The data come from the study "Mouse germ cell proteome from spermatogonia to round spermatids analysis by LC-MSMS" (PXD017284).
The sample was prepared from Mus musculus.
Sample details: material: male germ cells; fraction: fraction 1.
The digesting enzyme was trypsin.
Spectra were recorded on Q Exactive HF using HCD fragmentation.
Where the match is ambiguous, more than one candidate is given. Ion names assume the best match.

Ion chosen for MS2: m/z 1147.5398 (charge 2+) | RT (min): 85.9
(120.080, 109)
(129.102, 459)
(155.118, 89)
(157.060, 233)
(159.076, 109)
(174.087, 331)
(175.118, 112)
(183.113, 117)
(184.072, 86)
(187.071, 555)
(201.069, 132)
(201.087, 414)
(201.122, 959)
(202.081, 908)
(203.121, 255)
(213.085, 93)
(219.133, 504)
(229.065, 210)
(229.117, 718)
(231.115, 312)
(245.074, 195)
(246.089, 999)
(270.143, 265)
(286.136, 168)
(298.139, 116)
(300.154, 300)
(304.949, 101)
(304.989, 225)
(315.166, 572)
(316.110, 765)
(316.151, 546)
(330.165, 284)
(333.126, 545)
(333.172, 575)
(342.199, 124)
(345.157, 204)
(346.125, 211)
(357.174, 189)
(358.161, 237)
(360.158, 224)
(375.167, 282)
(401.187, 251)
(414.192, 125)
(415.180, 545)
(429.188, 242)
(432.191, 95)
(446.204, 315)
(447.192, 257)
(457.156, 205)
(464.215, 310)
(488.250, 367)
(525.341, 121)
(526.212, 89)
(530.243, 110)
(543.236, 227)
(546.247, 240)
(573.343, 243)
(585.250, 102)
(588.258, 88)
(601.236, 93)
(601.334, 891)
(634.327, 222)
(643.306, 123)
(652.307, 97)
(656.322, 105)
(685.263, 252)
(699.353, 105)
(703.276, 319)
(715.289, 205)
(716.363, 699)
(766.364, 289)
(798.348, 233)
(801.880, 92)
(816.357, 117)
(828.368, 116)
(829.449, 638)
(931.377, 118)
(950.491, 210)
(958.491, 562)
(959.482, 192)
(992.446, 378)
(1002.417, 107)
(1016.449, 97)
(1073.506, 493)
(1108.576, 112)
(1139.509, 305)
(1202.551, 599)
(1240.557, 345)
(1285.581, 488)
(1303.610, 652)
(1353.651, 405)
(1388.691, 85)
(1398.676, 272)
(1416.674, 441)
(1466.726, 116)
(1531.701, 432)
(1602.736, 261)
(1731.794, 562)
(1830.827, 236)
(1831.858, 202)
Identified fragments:
219.133,y2
333.172,y3
464.215,y4
375.167,b3
488.250,b4
601.334,b5
716.363,b6
829.449,b7
958.491,b8
1073.506,b9
1202.551,b10
1303.610,b11
652.307,b11^2+
1416.674,b12
1531.701,b13
766.364,b13^2+
1602.736,b14
801.880,b14^2+
1731.794,b15
201.122,y2-18
315.166,y3-18
316.151,y3-17
446.204,y4-18
447.192,y4-17
1285.581,b11-18
643.306,b11-18^2+
1398.676,b12-18
573.343,a5
1388.691,a12
159.076,int. DA-28
174.087,int. NS-28
184.072,int. NS-18
187.071,int. DA
201.087,int. AE
202.081,int. NS
203.121,int. VM-28
229.117,int. DL
231.115,int. VM
245.074,int. ED
246.089,int. MN
300.154,int. IDA
316.110,int. DAE
330.165,int. TID
342.199,int. DLI
345.157,int. VMN
346.125,int. DET
358.161,int. DLE
360.158,int. MDL
415.180,int. DAEV
432.191,int. VMNS
Best hit: KMDLIDLEDETIDAEVMNSL
Certainty: near certain
Modified residues: none | Monoisotopic mass: 2293.0705 Da | Cleavages seen: 16 of 19 | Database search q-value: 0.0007 | Precursor neutral mass: 2293.065 Da | Peptide ends: one end was not made by the enzyme | Order not shown by the fragments: K1-D3, S19-L20